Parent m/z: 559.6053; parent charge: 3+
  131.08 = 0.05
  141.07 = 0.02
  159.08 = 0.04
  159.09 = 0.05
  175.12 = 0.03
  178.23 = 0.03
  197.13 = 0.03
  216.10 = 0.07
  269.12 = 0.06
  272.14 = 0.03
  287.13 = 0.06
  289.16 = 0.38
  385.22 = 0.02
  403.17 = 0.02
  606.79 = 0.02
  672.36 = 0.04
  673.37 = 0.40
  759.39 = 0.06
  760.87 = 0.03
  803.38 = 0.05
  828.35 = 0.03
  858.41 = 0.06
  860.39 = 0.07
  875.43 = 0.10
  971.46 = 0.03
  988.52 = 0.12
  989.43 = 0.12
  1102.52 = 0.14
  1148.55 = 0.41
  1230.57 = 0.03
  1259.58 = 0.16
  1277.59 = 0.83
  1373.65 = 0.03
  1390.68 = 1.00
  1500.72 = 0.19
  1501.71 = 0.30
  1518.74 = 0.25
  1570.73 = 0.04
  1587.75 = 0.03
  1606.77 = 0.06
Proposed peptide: ASQLEC(+57.02)LSDIRDNR 0.99
Mods: carbamidomethylation on C6
Calculated monoisotopic mass: 1675.7948 Da
Mass error: -0.4 ppm
Share of listed intensity explained: 86%
Neutral mass: 1675.794 Da
Residues the ladder does not order: S8-D9, I10-D12
Fragment ions:
* 175.12 = y1 +R
* 289.16 = y2 +N
* 673.37 = y5 +IRD
* 875.43 = y7 +SD
* 988.52 = y8 +L
* 1148.55 = y9 +C(+57.02)
* 1277.59 = y10 +E
* 1390.68 = y11 +L
* 1518.74 = y12 +Q
* 803.38 = y13^2 +S
* 159.08 = b2 +AS
* 287.13 = b3 +Q
* 272.14 = y2-17
* 858.41 = y7-17
* 1259.58 = y10-18
* 1373.65 = y11-17
* 1500.72 = y12-18
* 1501.71 = y12-17
* 1587.75 = y13-18
* 141.07 = b2-18
* 269.12 = b3-18
* 131.08 = a2
* 216.10 = int SQ
* 385.22 = int DIR
* 403.17 = int LEC(+57.02)

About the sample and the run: Organisms in this study: Spodoptera frugiperda and Trichoplusia ni. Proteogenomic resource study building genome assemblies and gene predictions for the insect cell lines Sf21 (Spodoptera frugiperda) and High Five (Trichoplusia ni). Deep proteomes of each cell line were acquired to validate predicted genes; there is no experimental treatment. Experimental condition: strain: High Five; material: cells; extract: tryptic peptides, high pH reversed-phase prefractionated; method: MaxQuant Andromeda peak list, HCD FTMS. For digestion, trypsin was used. Charge deconvolution was applied to those fragments whose charge was readable.